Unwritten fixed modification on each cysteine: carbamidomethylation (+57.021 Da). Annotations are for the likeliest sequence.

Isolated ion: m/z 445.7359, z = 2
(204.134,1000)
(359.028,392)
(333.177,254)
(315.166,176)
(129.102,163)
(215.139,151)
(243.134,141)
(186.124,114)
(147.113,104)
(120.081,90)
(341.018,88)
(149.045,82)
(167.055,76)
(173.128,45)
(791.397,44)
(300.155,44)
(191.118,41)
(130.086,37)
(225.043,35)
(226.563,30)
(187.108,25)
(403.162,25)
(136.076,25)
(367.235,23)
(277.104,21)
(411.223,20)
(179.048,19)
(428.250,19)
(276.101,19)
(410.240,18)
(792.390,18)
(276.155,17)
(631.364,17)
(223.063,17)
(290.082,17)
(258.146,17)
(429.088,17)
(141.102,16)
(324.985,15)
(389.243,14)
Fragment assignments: 147.113 (y1+ +K) | 276.155 (y2+ +E) | 389.243 (y3+ +L) | 631.364 (y5+ +EL) | 791.397 (y6+ +C) | 129.102 (y1-H2O+) | 130.086 (y1-NH3+) | 258.146 (y2-H2O+)
Assignment: VCELLEK
Confidence in the match: 90%
Precursor mass error: -0.7 ppm
Intensity explained: 12%
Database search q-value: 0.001
From protein: Coenzyme A biosynthesis bifunctional protein CoaBC (coaBC, A0AAE5XBG9)
Protein positions: 385-391
Organism: Fervidobacterium changbaicum
Precursor neutral mass: 889.457 Da
Order taken from the database: E3-L4

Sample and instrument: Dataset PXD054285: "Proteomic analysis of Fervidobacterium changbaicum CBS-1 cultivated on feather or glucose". The sample material stems from Fervidobacterium changbaicum. Experimental condition: strain: CBS-1; genome: CP026721. Peptides were produced with trypsin as the protease. Source instrument: Orbitrap Exploris 480.